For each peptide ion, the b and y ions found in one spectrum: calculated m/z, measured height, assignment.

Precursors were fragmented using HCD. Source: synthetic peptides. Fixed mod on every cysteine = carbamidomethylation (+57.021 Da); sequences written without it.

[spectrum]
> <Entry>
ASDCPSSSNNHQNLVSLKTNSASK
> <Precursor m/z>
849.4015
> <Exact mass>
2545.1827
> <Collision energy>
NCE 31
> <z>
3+
| mz | Intensity | Ion |
| :--- | :--- | :--- |
| 147.113 | 31 | y1 |
| 159.076 | 95 | b2 |
| 234.145 | 46 | y2 |
| 274.103 | 144 | b3 |
| 434.134 | 114 | b4 |
| 506.257 | 58 | y5 |
| 517.796 | 31 | y10^2 |
| 531.187 | 26 | b5 |
| 607.305 | 129 | y6 |
| 695.388 | 33 | y13^2 |
| 735.400 | 92 | y7 |
| 756.810 | 45 | b14^2 |
| 877.961 | 68 | y16^2 |
| 921.477 | 121 | y17^2 |
| 935.516 | 255 | y9 |
| 964.993 | 109 | y18^2 |
| 1008.509 | 178 | y19^2 |
| 1057.035 | 999 | y20^2 |
| 1137.051 | 57 | y21^2 |
| 1261.711 | 52 | y12 |
| 1389.770 | 46 | y13 |

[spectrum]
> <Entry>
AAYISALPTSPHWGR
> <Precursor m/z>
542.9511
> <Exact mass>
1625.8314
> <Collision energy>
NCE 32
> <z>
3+
| mz | Intensity | Ion |
| :--- | :--- | :--- |
| 143.081 | 78 | b2 |
| 175.119 | 18 | y1 |
| 232.140 | 37 | y2 |
| 278.143 | 29 | y4^2 |
| 306.145 | 323 | b3 |
| 326.669 | 42 | y5^2 |
| 370.185 | 57 | y6^2 |
| 418.220 | 64 | y3 |
| 419.229 | 33 | b4 |
| 420.709 | 36 | y7^2 |
| 469.236 | 999 | y8^2 |
| 506.261 | 16 | b5 |
| 525.778 | 179 | y9^2 |
| 555.279 | 23 | y4 |
| 561.296 | 24 | y10^2 |
| 577.298 | 12 | b6 |
| 604.812 | 112 | y11^2 |
| 605.317 | 83 | b12^2 |
| 652.331 | 211 | y5 |
| 661.354 | 26 | y12^2 |
| 739.363 | 127 | y6 |
| 840.411 | 111 | y7 |
| 937.464 | 778 | y8 |
| 1050.548 | 35 | y9 |
| 1121.585 | 12 | y10 |
| 1208.617 | 20 | y11 |
| 1209.626 | 18 | b12 |

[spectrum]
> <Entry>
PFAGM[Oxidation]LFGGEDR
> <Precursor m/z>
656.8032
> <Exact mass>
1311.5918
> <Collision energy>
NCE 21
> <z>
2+
| mz | Intensity | Ion |
| :--- | :--- | :--- |
| 175.119 | 296 | y1 |
| 245.128 | 938 | b2 |
| 290.146 | 353 | y2 |
| 316.166 | 558 | b3 |
| 373.187 | 164 | b4 |
| 476.210 | 102 | y4 |
| 520.222 | 216 | b5 |
| 533.231 | 512 | y5 |
| 534.743 | 119 | y10^2 |
| 608.277 | 398 | y11^2 |
| 633.307 | 360 | b6 |
| 680.300 | 598 | y6 |
| 780.375 | 224 | b7 |
| 793.384 | 311 | y7 |
| 997.441 | 343 | y9 |
| 1068.478 | 999 | y10 |
| 1215.546 | 156 | y11 |

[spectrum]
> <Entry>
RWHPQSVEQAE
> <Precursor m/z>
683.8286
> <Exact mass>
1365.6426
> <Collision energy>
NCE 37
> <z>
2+
| mz | Intensity | Ion |
| :--- | :--- | :--- |
| 148.060 | 207 | y1 |
| 219.098 | 173 | y2 |
| 343.188 | 111 | b2 |
| 353.183 | 230 | b5^2 |
| 396.699 | 342 | b6^2 |
| 446.233 | 72 | b7^2 |
| 476.199 | 17 | y4 |
| 480.247 | 999 | b3 |
| 510.754 | 305 | b8^2 |
| 574.783 | 123 | b9^2 |
| 575.267 | 38 | y5 |
| 577.299 | 41 | b4 |
| 610.302 | 12 | b10^2 |
| 705.358 | 168 | b5 |
| 792.390 | 106 | b6 |
| 887.411 | 38 | y8 |
| 891.458 | 132 | b7 |
| 1020.501 | 348 | b8 |
| 1148.560 | 53 | b9 |